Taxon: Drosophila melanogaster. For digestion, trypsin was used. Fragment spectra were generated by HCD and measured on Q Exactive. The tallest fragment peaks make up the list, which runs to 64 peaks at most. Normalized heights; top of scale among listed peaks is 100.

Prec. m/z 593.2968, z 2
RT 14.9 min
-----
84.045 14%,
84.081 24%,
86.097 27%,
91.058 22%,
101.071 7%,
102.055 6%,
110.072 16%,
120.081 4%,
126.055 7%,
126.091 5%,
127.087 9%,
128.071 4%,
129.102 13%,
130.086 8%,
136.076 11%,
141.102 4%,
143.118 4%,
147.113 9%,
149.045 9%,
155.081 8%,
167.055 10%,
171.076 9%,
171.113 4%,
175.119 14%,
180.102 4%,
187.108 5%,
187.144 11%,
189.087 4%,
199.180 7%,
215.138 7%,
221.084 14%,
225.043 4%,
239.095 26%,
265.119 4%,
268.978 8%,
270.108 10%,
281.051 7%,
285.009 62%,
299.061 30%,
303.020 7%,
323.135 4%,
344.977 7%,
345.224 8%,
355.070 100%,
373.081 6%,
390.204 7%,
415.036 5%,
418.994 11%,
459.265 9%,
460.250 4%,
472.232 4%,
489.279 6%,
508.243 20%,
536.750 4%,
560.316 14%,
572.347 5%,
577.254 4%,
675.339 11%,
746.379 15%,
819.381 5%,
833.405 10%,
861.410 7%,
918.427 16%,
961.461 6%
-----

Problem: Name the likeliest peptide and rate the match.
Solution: {"LGPGDADAVSQR": "firm, 99%"}

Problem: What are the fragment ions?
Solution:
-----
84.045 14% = imm Q-NH3,
84.081 24% = ?,
86.097 27% = imm L/I,
91.058 22% = ?,
101.071 7% = imm Q,
102.055 6% = ?,
110.072 16% = ?,
120.081 4% = ?,
126.055 7% = ?,
126.091 5% = ?,
127.087 9% = ?,
128.071 4% = ?,
129.102 13% = ?,
130.086 8% = ?,
136.076 11% = ?,
141.102 4% = ?,
143.118 4% = a2,
147.113 9% = ?,
149.045 9% = ?,
155.081 8% = ?,
167.055 10% = ?,
171.076 9% = ?,
171.113 4% = b2,
175.119 14% = y1,
180.102 4% = ?,
187.108 5% = ?,
187.144 11% = ?,
189.087 4% = ?,
199.180 7% = ?,
215.138 7% = ?,
221.084 14% = ?,
225.043 4% = ?,
239.095 26% = ?,
265.119 4% = ?,
268.978 8% = ?,
270.108 10% = ?,
281.051 7% = ?,
285.009 62% = ?,
299.061 30% = ?,
303.020 7% = ?,
323.135 4% = ?,
344.977 7% = ?,
345.224 8% = ?,
355.070 100% = ?,
373.081 6% = ?,
390.204 7% = y3,
415.036 5% = ?,
418.994 11% = ?,
459.265 9% = ?,
460.250 4% = ?,
472.232 4% = ?,
489.279 6% = y4,
508.243 20% = y10 2+,
536.750 4% = y11 2+,
560.316 14% = y5,
572.347 5% = ?,
577.254 4% = ?,
675.339 11% = y6,
746.379 15% = y7,
819.381 5% = ?,
833.405 10% = ?,
861.410 7% = y8,
918.427 16% = y9,
961.461 6% = ?
-----

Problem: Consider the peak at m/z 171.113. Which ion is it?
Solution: The peak at m/z 171.113 is b2: the first 2 residues (LG), charge 1+.